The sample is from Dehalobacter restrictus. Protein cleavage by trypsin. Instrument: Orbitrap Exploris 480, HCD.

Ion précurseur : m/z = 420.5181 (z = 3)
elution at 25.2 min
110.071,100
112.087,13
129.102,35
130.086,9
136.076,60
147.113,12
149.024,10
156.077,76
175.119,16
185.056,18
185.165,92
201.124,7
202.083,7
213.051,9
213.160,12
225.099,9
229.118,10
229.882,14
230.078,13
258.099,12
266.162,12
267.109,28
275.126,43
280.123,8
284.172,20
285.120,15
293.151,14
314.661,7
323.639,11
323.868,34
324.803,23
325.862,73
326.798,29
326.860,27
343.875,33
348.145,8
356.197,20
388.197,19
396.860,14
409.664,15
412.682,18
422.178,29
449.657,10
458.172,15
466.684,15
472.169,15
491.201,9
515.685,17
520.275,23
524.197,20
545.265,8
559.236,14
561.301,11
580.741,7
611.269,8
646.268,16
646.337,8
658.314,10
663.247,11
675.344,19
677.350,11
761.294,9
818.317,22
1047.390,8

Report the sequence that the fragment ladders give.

Precursor (3+) at m/z 420.5181: neutral mass 1258.532 Da.

Stepping through the y ions from the C-terminus, beginning from water plus a proton (19.018):
y1 156.077: +137.059 = H
y2 285.120: +129.043 = E
y3 422.178: +137.058 = H
y4 559.236: +137.058 = H
y5 646.268: +87.032 = S
y6 761.294: +115.026 = D
y7 818.317: +57.023 = G
y9 1047.390: +229.073 = perhaps D + N (order unknown)
From the last y ion up to MH+: 212.15 = perhaps L/I + V (order unknown)

Partial sequence: [gap 212.15][gap 229.073]GDSHHEH.

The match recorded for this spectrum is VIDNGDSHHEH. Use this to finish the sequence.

212.15 = VI (calculated 212.152)
229.073 = DN (calculated 229.070)
Peptide mass: 1258.533 Da (calculated).

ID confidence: firm, 99%
Peak identities:
110.071 → H immonium
156.077 → y1
185.165 → a2
201.124 → int ID-28
202.083 → int DN-28
213.160 → b2
225.099 → int SH
229.118 → int ID
230.078 → int DN
267.109 → y2-18
275.126 → int HH
280.123 → y4^2+
285.120 → y2
323.639 → y5^2+
409.664 → y7^2+
422.178 → y3
458.172 → y8-17^2+
466.684 → y8^2+
491.201 → int SHHE
515.685 → y9-17^2+
524.197 → y9^2+
559.236 → y4
580.741 → y10^2+
646.268 → y5
761.294 → y6
818.317 → y7
1047.390 → y9